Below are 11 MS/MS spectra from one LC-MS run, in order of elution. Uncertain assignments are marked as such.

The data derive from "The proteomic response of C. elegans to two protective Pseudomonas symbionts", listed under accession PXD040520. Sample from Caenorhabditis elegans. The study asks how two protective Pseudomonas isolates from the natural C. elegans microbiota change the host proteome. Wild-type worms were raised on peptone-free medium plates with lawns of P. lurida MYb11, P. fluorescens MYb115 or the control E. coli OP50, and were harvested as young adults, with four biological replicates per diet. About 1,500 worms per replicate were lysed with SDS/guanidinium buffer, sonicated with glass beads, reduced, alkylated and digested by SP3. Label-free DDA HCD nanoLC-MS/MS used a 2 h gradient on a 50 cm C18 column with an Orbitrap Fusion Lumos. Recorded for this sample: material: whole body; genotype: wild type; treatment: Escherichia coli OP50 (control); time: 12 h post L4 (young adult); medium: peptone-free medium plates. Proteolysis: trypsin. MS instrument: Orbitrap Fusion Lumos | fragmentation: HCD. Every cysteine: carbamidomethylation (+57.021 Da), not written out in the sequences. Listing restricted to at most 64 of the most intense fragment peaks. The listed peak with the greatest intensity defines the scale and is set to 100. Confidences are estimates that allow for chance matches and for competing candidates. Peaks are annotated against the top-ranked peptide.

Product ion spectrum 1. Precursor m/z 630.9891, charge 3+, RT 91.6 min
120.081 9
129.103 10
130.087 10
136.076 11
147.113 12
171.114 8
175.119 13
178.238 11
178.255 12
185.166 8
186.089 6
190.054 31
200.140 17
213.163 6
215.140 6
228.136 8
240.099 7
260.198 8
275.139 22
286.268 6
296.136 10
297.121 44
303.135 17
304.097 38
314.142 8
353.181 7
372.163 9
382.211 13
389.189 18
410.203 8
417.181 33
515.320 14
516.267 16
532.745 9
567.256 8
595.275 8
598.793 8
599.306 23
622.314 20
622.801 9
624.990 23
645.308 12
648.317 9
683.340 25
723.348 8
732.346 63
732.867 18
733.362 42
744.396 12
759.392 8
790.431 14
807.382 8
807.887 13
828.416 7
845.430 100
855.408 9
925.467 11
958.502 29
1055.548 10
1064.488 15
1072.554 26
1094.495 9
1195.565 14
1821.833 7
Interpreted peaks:
y1	147.113
y2	260.198
y5	515.320
y7	744.396
y11	1094.495
y12	1195.565
y14^2	683.340
y15^2	732.867
b2	186.089
b3	314.142
y1-18	129.103
y1-17	130.087
b3-18	296.136
b3-17	297.121
b4-17	410.203
prec-18^3	624.990
Putative IDs: {"QGQIVAVTGDGVNDSPALK + a sodium ion in place of a proton (+21.982 Da) (site open)": "highly likely, 90%"}

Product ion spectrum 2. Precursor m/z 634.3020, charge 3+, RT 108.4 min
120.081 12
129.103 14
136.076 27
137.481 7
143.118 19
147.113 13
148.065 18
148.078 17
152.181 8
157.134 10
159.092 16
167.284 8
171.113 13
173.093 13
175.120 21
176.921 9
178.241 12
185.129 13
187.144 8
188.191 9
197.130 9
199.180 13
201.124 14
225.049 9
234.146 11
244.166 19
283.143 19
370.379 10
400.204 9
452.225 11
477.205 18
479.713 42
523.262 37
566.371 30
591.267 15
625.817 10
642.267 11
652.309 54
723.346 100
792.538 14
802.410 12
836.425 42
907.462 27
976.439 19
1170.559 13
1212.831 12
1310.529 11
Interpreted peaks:
y1	175.120
y3	452.225
y4	523.262
y5	652.309
y6	723.346
y7	836.425
y8	907.462
b2	171.113
b5	591.267
b9-18	976.439
a2	143.118
internal AI-28	157.134
internal TA	173.093
internal AI	185.129
internal LS	201.124
immonium W	159.092
Putative IDs: {"AVCM[Oxidation]LSNTTAIAEAW[Trp->Kynurenin]SR": "highly likely, 85%"}
Mods: oxidation on M4 and oxidation to kynurenine on W15
Matched intensity: 50%
Stretches of unproven order: A1-V2, C3-L5, S6-T9, W15-S16

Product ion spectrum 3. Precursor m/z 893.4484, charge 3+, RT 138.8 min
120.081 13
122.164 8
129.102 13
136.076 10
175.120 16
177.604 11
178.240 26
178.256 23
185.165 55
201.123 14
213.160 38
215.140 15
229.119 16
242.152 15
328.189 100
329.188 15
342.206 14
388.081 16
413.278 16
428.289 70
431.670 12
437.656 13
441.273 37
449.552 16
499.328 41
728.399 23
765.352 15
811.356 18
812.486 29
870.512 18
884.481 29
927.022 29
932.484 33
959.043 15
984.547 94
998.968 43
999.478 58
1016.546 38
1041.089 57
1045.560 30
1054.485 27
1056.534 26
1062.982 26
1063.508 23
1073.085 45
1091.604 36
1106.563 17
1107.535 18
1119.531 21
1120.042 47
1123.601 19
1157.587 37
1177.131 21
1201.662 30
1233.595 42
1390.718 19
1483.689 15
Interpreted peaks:
y4	428.289
y5	499.328
y7	728.399
y9	884.481
y11	1056.534
y12	1157.587
y20^2	998.968
y21^2	1062.982
y22^2	1119.531
y24^2	1233.595
b2	213.160
b3	328.189
b4	441.273
b13	1390.718
y1-18	129.102
y21-17^2	1054.485
a2	185.165
a4	413.278
internal DIL	342.206
y20^2+i	999.478
y22^2+i	1120.042
Putative IDs: {"IVDILQSQGEITAMTGDGVNDAPALK + a sodium ion in place of a proton (+21.982 Da) (site open)": "about even, 40%"}

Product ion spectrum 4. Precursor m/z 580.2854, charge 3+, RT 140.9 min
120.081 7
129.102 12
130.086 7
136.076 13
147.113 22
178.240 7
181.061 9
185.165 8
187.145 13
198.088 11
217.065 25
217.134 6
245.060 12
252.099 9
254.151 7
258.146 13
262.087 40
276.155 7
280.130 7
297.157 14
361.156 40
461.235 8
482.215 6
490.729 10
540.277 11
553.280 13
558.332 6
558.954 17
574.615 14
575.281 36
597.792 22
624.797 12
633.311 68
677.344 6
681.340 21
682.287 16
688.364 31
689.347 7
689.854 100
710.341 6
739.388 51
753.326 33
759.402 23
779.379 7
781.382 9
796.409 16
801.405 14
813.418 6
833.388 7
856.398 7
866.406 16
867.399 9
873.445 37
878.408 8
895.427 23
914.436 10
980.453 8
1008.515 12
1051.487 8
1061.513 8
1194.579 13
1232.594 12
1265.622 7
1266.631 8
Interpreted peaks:
y1	147.113
y2	276.155
y4	461.235
y5	575.281
y6	688.364
y7	759.402
y8	873.445
y11	1194.579
y11^2	597.792
y12	1265.622
y12^2	633.311
y13^2	689.854
y14^2	739.388
y15^2	796.409
b2	262.087
b3	361.156
b6	682.287
b7	753.326
b8	866.406
b9	980.453
b10	1051.487
y1-18	129.102
y1-17	130.086
y2-18	258.146
y12-17^2	624.797
y13-17^2	681.340
b2-64	198.088
b2-17	245.060
b3-64	297.157
prec-64^3	558.954
prec-17^3	574.615
y12+i	1266.631
Putative IDs: {"M[Oxidation]NVLADALNAINNAEK with a sodium ion in place of a proton (+21.982 Da); the site is not settled": "highly likely, 90%"}

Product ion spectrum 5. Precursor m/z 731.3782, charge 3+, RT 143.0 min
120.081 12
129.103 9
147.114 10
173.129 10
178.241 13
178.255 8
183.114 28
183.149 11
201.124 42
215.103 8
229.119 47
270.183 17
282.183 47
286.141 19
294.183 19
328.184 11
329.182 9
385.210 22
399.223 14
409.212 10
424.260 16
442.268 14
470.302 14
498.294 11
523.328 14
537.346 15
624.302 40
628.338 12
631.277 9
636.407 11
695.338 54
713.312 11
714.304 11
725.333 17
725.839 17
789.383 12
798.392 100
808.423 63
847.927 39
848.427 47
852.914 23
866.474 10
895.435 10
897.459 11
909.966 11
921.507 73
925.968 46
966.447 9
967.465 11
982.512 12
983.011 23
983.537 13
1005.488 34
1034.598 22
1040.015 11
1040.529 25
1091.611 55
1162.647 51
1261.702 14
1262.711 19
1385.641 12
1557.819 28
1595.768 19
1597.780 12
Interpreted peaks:
y1	147.114
y14	1385.641
y16	1595.768
y16^2	798.392
y17^2	847.927
y18^2	897.459
y19^2	925.968
y20^2	982.512
y21^2	1040.015
b2	229.119
b4	399.223
b5	498.294
y1-18	129.103
y16-18^2	789.383
a2	201.124
a5	470.302
internal LGV	270.183
internal PLA	282.183
internal DLG	286.141
internal GTIG	329.182
internal DLGV	385.210
y17^2+i	848.427
y20^2+i	983.011
Putative IDs: {"LDLGVVPLAGTIGEGTTQGLDK with a potassium ion in place of a proton (+37.956 Da); the site is not settled": "about even, 40%"}

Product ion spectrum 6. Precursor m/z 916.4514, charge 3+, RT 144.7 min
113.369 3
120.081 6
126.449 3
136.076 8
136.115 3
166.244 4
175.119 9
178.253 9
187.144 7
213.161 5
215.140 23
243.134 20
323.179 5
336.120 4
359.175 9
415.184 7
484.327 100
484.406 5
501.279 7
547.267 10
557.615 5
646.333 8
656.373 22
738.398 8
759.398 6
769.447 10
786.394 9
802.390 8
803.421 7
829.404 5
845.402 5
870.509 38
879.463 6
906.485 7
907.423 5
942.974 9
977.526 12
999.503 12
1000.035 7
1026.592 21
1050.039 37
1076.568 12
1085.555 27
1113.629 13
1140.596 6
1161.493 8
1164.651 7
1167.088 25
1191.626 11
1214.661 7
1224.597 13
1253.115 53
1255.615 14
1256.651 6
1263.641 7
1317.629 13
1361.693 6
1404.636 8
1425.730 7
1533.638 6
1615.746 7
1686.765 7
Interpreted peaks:
y1	175.119
y4	484.327
y6	656.373
y7	769.447
y8	870.509
y10	1026.592
y11	1113.629
y12	1214.661
y15^2	829.404
y17^2	942.974
y18^2	999.503
y19^2	1050.039
y20^2	1085.555
y21^2	1167.088
y22^2	1224.597
y23^2	1253.115
y24^2	1317.629
b2	243.134
b4	415.184
b12	1404.636
y20-18^2	1076.568
b8-18	845.402
a2	215.140
internal VL	213.161
internal GDY	336.120
immonium Y	136.076
Putative IDs: {"LEGDYATIQVYEETSGVTIGDPVLR with a sodium ion in place of a proton (+21.982 Da) (unlocalised)": "highly likely, 90%"}

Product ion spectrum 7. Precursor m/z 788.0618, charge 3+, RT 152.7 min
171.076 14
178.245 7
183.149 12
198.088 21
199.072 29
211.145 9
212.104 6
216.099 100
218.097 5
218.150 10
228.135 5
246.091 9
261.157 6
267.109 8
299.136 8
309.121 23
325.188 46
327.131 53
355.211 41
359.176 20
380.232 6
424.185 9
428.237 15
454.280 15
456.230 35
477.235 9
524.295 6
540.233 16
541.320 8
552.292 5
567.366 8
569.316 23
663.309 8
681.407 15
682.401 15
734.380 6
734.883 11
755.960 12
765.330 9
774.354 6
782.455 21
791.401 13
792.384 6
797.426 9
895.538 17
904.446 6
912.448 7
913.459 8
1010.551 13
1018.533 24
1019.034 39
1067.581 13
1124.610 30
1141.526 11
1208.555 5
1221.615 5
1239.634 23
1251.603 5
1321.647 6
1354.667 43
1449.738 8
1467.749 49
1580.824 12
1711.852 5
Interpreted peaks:
y2	218.150
y3	355.211
y4	454.280
y5	567.366
y6	681.407
y7	782.455
y8	895.538
y10	1067.581
y11	1124.610
y12	1239.634
y13	1354.667
y14	1467.749
y14^2	734.380
y15	1580.824
y17^2	913.459
y19^2	1018.533
b2	199.072
b3	327.131
b4	424.185
y12-18	1221.615
y14-18	1449.738
b3-18	309.121
b7-17	765.330
a2	171.076
a3	299.136
internal PL-28	183.149
internal TN-18	198.088
internal PL	211.145
internal TN	216.099
internal NM-28	218.097
internal LN	228.135
internal NM	246.091
internal PLN	325.188
internal LNM	359.176
internal PLNM	456.230
internal PLNMI	569.316
internal PLNMIL	682.401
y19^2+i	1019.034
Putative IDs: {"[Delta:H(2)C(2)]-DGQPLNMILDDGGDLTNLVHAK": "more likely than not, 80%"}

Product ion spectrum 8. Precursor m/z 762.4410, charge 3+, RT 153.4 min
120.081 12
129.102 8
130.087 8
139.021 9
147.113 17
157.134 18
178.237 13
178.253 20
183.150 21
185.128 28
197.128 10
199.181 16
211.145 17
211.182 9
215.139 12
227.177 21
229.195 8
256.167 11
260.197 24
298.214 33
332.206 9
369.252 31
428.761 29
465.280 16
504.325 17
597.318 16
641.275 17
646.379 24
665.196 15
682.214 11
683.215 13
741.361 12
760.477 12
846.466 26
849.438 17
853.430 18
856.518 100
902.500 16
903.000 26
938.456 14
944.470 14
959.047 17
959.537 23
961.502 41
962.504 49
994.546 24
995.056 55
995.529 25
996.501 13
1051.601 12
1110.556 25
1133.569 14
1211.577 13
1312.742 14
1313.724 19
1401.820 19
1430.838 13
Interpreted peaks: no ion series assigned
Putative IDs: not identified

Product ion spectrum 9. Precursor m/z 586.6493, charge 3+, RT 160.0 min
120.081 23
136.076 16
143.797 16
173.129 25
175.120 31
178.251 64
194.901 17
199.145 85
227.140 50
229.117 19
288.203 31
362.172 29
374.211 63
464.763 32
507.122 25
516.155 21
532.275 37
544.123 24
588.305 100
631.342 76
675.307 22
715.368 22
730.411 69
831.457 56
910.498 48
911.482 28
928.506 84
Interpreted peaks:
y1	175.120
y2	288.203
y4	532.275
y5	631.342
y6	730.411
y7	831.457
y8	928.506
y8^2	464.763
b2	227.140
b3	374.211
b5	588.305
y8-18	910.498
y8-17	911.482
a2	199.145
internal DL	229.117
internal FVD	362.172
immonium F	120.081
Putative IDs: {"[Delta:H(2)C(2)]-SIFVDLEPTVVDEIR": "highly likely, 90%"}
Mods: an acetaldehyde adduct on the N-terminus
Matched intensity: 77%
Stretches of unproven order: S1-I2, V4-D5, L6-E7, D12-E13

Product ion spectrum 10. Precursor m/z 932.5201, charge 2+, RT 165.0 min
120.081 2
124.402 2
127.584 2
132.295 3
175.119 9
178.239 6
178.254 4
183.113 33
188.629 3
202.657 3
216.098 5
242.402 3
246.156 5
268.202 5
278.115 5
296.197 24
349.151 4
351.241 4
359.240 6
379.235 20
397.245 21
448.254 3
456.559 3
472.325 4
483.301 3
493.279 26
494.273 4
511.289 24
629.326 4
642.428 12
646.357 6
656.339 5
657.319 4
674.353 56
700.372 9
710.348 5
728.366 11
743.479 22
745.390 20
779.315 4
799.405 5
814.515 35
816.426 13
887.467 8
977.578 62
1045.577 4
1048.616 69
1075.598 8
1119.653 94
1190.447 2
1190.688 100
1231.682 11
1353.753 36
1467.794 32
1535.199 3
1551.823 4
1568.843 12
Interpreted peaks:
y1	175.119
y2	246.156
y3	359.240
y4	472.325
y6	642.428
y7	743.479
y8	814.515
y9	977.578
y10	1048.616
y11	1119.653
y12	1190.688
y13	1353.753
y14	1467.794
y15	1568.843
b2	183.113
b3	296.197
b4	397.245
b5	511.289
b6	674.353
b7	745.390
b8	816.426
b9	887.467
y15-17	1551.823
b4-18	379.235
b5-18	493.279
b6-18	656.339
b6-17	657.319
b7-17	728.366
b8-17	799.405
a3	268.202
a6	646.357
internal TN	216.098
internal NY	278.115
internal NYA	349.151
Putative IDs: {"[Delta:H(2)C(2)]-VGLTNYAAAYATGLLLAR": "highly likely, 85%"}
Mods: an acetaldehyde adduct on the N-terminus
Matched intensity: 89%
Stretches of unproven order: V1-G2, G13-L14

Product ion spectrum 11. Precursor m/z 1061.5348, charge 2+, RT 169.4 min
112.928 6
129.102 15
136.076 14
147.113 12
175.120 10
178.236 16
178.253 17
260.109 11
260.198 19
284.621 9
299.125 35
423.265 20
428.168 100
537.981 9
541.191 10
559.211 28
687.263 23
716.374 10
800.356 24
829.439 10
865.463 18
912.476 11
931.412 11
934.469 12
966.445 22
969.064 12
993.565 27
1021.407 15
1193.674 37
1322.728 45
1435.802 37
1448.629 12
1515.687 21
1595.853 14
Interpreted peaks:
y1	147.113
y2	260.198
y3	423.265
y7	865.463
y8	993.565
y10	1193.674
y11	1322.728
y12	1435.802
b6	687.263
b7	800.356
b13	1515.687
y1-18	129.102
immonium Y	136.076
Putative IDs: {"ADLEM[Oxidation]Q[Ammonia-loss]IESLKEELAYLK": "about even, 40%"}